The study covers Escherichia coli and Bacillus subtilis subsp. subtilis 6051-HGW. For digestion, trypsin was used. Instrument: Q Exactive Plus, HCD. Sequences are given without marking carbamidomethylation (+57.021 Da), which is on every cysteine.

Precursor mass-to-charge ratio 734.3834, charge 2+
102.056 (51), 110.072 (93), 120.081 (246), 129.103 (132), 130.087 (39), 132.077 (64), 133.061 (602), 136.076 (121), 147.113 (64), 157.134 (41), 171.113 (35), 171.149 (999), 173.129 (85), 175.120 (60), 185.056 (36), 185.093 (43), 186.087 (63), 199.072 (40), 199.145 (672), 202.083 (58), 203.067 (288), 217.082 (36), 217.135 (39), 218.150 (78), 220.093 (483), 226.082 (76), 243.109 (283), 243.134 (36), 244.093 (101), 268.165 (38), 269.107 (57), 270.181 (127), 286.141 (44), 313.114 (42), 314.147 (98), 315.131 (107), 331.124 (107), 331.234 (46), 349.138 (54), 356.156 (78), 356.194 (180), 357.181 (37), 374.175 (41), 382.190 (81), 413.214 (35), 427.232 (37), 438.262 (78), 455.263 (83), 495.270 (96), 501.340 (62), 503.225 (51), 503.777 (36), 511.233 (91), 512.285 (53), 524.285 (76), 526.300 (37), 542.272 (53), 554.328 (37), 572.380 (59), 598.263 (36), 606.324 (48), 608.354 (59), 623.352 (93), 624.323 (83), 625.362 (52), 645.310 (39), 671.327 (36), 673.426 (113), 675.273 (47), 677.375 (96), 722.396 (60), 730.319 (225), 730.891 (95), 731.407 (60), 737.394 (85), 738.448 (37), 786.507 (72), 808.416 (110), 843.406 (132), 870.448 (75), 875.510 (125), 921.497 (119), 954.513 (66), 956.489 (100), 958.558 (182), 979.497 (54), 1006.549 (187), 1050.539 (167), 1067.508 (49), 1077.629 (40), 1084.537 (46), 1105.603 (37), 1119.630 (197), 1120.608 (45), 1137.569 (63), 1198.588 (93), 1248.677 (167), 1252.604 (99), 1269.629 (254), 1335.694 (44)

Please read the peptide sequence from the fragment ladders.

Neutral precursor mass: 1466.752 Da, from m/z 734.3834 at charge 2+.

Here is the y series, read from the C-terminus and starting from water plus a proton (19.018):
y1 133.061: +114.043 = N
y2 220.093: +87.032 = S
y3 349.138: +129.045 = E
y? 730.319: +381.181 = a stretch that the mass alone does not identify
y? 843.406: +113.087 = L/I
y? 956.489: +113.083 = L/I
y? 1084.537: +128.048 = Q
y? 1198.588: +114.051 = N
y? 1269.629: +71.041 = A
What remains between the final y ion and the whole peptide (MH+)? 198.13 = perhaps V + V

For the b series, read from the N-terminus and start from a proton (1.007):
b2 199.145: +198.138 = perhaps V + V
b3 270.181: +71.036 = A
b5 512.285: +242.104 = a gap (could be N + Q, in either order)
b6 625.362: +113.077 = L/I
b7 738.448: +113.086 = L/I
b8 875.510: +137.062 = H
b9 1006.549: +131.039 = M
b10 1119.630: +113.081 = L/I
b11 1248.677: +129.047 = E
b12 1335.694: +87.017 = S
End of the b ladder to MH+ - H2O: 114.05 = N

So far the sequence reads <gap 198.138>ANQLLHMLESN, with masses in place of the unread parts. L = Leu or Ile.

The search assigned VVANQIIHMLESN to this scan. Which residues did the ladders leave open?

VV accounts for the 198.138 gap (calc. 198.137).
Total: 1466.755 Da calculated, 1466.752 Da from the precursor.

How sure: confident
Explained peaks:
a2 171.149
b2 199.145
y1 133.061
y2 220.093
y2-NH3 203.067
y11 1269.629
y6 730.319
b10 1119.630
b9 1006.549
b11 1248.677
y7 843.406
b3 270.181
b8 875.510
y3-H2O 331.124
y8 956.489
y11-NH3 1252.604
internal-ANQ 314.147
b9-NH3^2 495.270
imm(H) 110.072
y10 1198.588
internal-HMLE 511.233
internal-IHM 382.190
b8^2 438.262
internal-AN 186.087
y2-H2O 202.083
internal-HM 269.107
y3 349.138
b5 512.285
b6 625.362
imm(E) 102.056
y9-NH3 1067.508
y9 1084.537
b12 1335.694
internal-MLE 374.175
internal-ES-H2O 199.072
internal-ANQI 427.232
b7 738.448
internal-ES 217.082
internal-LE 243.134
b9^2 503.777
internal-VA 171.113
internal-VANQ 413.214
Probably co-isolated: NQLVVSVPSGNFGDLTAGLLAK/3 at m/z 734.07, with y1 147.113, y2 218.150, b2 243.109, y3 331.234, b3 356.194, b4 455.263, y5 501.340, b5 554.328, y6 572.380, y7 673.426, y8 786.507, y10 958.558